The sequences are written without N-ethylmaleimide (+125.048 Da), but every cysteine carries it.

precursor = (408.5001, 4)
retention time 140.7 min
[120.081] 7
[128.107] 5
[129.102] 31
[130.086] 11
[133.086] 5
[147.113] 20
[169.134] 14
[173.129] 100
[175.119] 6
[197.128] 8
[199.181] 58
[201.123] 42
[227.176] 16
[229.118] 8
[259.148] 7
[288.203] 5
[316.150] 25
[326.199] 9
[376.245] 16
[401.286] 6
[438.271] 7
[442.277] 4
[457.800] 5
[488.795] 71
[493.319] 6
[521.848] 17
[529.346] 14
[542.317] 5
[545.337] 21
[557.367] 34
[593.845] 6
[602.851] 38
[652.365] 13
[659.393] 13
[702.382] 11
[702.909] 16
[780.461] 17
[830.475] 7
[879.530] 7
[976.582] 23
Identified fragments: y(1) +K (147.11) | y(3) +YK (438.27) | y(5) +DV (652.37) | y(6) +K (780.46) | y(7) +V (879.53) | y(8) +P (976.58) | y(8)^2 (488.80) | y(8)^3 (326.20) | y(9)^2 +L (545.34) | y(10)^2 +D (602.85) | y(11)^2 +L (659.39) | y(12)^2 +S (702.91) | b(2) +II (227.18) | b(5) +SLD (542.32) | y(1)-H2O (129.10) | y(1)-NH3 (130.09) | y(10)-H2O^2 (593.85) | a(2) (199.18) | internal PV-CO (169.13) | internal IS-CO (173.13) | internal PV (197.13) | internal IS (201.12) | internal LD (229.12) | internal SLD (316.15) | internal PVKDVY (702.38)
Leading candidate: IISLDLPVKDVYKK - 99%
Modified residues: none | Formula: C77H131N17O21 | Theoretical neutral mass: 1629.9705 Da | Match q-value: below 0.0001 | Residues the ladder does not order: D10-V11, Y12-K13

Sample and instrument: Sample from Drosophila melanogaster. Conditions of this sample: strain: S2R+; material: cells; genotype: control knockdown (lacZ dsRNA). The peptides result from digestion with trypsin. Fragmentation by HCD; spectra measured on Q Exactive Plus.